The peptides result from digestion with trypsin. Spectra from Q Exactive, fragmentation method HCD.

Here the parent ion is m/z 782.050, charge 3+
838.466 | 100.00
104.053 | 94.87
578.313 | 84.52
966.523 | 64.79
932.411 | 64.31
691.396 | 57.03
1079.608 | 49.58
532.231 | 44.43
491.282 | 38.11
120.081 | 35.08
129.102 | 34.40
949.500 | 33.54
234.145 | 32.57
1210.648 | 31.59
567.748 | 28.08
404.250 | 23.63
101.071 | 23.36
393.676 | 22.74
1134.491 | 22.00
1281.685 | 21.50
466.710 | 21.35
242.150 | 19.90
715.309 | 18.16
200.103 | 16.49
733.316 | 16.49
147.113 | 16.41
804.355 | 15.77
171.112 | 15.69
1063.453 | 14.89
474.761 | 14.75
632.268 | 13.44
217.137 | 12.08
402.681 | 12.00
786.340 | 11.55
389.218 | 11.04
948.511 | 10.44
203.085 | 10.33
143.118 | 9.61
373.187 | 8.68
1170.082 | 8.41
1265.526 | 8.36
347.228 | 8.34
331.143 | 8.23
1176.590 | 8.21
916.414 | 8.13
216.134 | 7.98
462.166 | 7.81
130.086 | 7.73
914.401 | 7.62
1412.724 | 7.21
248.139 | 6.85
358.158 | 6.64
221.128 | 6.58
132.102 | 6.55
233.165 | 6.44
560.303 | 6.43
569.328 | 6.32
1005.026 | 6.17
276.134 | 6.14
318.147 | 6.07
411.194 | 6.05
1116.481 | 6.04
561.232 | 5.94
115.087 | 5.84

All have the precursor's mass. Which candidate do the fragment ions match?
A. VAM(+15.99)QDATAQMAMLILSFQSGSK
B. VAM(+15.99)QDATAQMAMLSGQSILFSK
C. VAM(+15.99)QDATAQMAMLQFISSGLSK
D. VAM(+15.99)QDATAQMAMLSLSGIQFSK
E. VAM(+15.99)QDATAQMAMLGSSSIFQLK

VAM(+15.99)QDATAQMAMLQFISSGLSK, choice C.

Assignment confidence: 99%
Annotated peaks: y1 = 147.113 | y2 = 234.145 | y3 = 347.228 | y4 = 404.250 | y5 = 491.282 | y6 = 578.313 | y7 = 691.396 | y8 = 838.466 | y9 = 966.523 | y10 = 1079.608 | y11 = 1210.648 | y12 = 1281.685 | y13 = 1412.724 | b2 = 171.112 | b3 = 318.147 | b5 = 561.232 | b6 = 632.268 | b7 = 733.316 | b8 = 804.355 | b9 = 932.411 | b10 = 1063.453 | b11 = 1134.491 | b12 = 1265.526 | y1-H2O = 129.102 | y1-NH3 = 130.086 | y2-H2O = 216.134 | y6-H2O = 560.303 | y9-H2O = 948.511 | y9-NH3 = 949.500 | y9-H2O++ = 474.761 | b7-H2O = 715.309 | b8-H2O = 786.340 | b9-H2O = 914.401 | b11-H2O = 1116.481 | a2 = 143.118 | internal AQ = 200.103 | internal MA = 203.085 | internal LQ = 242.150 | internal QF-CO = 248.139 | internal QF = 276.134 | internal AQM = 331.143 | internal MLQ = 373.187 | internal LQF = 389.218 | internal AM(+15.99)QD = 462.166 | immonium Q = 101.071 | immonium M = 104.053 | immonium F = 120.081